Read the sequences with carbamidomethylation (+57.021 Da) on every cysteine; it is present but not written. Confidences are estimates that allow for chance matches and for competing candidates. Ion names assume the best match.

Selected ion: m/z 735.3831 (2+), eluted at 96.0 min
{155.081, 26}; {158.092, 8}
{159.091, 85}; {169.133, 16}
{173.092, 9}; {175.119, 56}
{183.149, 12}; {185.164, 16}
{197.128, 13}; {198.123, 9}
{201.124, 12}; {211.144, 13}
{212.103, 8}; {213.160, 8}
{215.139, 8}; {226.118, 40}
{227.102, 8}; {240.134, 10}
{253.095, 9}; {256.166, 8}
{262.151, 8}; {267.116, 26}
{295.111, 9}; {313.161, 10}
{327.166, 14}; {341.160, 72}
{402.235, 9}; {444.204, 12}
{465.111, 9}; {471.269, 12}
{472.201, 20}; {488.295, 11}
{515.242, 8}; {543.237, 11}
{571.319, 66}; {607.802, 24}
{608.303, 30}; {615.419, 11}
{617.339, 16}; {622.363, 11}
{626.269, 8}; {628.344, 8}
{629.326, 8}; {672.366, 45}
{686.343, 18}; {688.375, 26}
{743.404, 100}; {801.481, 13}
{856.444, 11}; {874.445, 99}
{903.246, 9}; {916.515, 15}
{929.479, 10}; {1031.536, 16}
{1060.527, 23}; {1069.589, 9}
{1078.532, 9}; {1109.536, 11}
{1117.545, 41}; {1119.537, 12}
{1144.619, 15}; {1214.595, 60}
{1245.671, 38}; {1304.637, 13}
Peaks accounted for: 175.119 [y1 +R] | 571.319 [y5] | 672.366 [y6 +T] | 743.404 [y7 +A] | 874.445 [y8 +M] | 1060.527 [y9 +W] | 1117.545 [y10 +G] | 1214.595 [y11 +P] | 607.802 [y11++] | 256.166 [b3 +AAL] | 158.092 [y1-NH3] | 155.081 [internal-PG] | 169.133 [internal-PV-CO] | 173.092 [internal-AT] | 183.149 [internal-LP-CO] | 197.128 [internal-PV] | 211.144 [internal-LP] | 341.160 [internal-PGW] | 472.201 [internal-PGWM] | 543.237 [internal-PGWMA] | 159.091 [imm(W)] | 608.303 [y11++ isotope]
Top hit: AALPGWMATPVAER (99%)
Chemical formula: C66H104N18O18S
Theoretical neutral mass: 1468.7497 Da
Mass error: +1.3 ppm
Share of listed intensity explained: 61%
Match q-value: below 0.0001
Organism: Ruegeria pomeroyi

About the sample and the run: Species listed for the study: Alteromonas macleodii and Ruegeria pomeroyi DSS-3. Sample conditions: strain: DSS-3; material: cells; medium: glucose + acetate. Proteins were digested with trypsin. Acquired on Orbitrap Fusion.